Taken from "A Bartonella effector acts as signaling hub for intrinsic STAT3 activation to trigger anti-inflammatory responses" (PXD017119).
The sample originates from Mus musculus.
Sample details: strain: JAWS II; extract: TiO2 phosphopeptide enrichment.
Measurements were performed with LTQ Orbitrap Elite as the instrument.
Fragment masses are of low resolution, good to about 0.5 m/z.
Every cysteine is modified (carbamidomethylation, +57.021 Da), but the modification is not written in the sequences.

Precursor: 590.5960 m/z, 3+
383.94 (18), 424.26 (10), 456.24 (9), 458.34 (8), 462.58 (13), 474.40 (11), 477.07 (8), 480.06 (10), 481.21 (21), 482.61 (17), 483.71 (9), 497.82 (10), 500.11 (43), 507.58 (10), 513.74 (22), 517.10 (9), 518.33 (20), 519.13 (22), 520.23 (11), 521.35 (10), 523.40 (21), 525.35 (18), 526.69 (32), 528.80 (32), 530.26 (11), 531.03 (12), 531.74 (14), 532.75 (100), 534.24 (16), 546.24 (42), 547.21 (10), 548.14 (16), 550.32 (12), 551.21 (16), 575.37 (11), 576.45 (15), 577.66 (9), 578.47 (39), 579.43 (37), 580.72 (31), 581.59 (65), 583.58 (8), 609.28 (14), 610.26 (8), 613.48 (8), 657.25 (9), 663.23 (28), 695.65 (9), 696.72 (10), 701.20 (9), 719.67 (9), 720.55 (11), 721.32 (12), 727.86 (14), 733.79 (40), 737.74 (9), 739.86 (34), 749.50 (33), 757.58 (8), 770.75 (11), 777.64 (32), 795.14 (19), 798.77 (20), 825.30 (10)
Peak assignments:
y5 609.28
y10++ 657.25
b8++ 424.26
b10++ +S(ph)F 581.59
b14-H3PO4++ or y13-H3PO4++ 749.50
Best candidate: SSGPQRPHS(ph)FSEAFR (confidence 95%)
Modified residues: phosphorylation on S9 | Elemental formula: C73H109N24O26P | Matched intensity: 11% | Protein: Serine/threonine-protein kinase MRCK gamma (Cdc42bpg, Q80UW5) | Location: 1473-1487 | Taxon: Mus musculus